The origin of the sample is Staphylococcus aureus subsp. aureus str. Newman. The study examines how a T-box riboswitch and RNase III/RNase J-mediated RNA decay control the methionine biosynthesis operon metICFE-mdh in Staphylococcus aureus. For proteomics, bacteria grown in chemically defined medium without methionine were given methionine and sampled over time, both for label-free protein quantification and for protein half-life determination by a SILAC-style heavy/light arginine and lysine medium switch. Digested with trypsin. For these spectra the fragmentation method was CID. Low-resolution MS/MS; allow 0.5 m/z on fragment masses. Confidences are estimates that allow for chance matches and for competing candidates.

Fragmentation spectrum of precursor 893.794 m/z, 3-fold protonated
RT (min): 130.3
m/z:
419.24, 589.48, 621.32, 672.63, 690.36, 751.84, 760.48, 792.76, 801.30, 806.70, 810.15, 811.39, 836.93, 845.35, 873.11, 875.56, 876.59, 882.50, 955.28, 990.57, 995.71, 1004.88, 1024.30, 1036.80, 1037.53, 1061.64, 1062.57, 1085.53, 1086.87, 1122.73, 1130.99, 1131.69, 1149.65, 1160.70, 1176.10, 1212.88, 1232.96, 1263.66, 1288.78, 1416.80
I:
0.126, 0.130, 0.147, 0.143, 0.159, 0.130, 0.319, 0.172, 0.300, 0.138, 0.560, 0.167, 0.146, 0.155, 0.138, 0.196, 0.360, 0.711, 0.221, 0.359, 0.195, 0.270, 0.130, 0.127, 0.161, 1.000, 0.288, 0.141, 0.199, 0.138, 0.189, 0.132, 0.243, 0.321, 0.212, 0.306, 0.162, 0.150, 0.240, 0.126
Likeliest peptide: SNQQDVVK(+8)ELNQQVANWTVAYTK(+8) (99%)
Explained intensity: 63%; Source protein: Ferritin/DPS domain-containing protein (NWMN_2043, A0A0H3KI14); Precursor neutral mass: 2678.360 Da; Residues whose order the peaks leave open: S1-Q3, Q4-V6, K8-L10, V19-A20, T22-K23
Marked peaks: 419.24 (y3) | 589.48 (y5) | 690.36 (y6) | 760.48 (b13 2+) | 810.15 (b14 2+) | 845.35 (b15 2+) | 876.59 (y7) | 955.28 (y16 2+) | 990.57 (y8) | 995.71 (b17 2+ or y17-H2O 2+) | 1004.88 (y17 2+) | 1061.64 (y9) | 1062.57 (y9 M+1) | 1086.87 (b19-H2O 2+) | 1130.99 (b20 2+) | 1149.65 (b10) | 1160.70 (y10) | 1176.10 (y20 2+) | 1212.88 (b21 2+) | 1288.78 (y11) | 1416.80 (y12)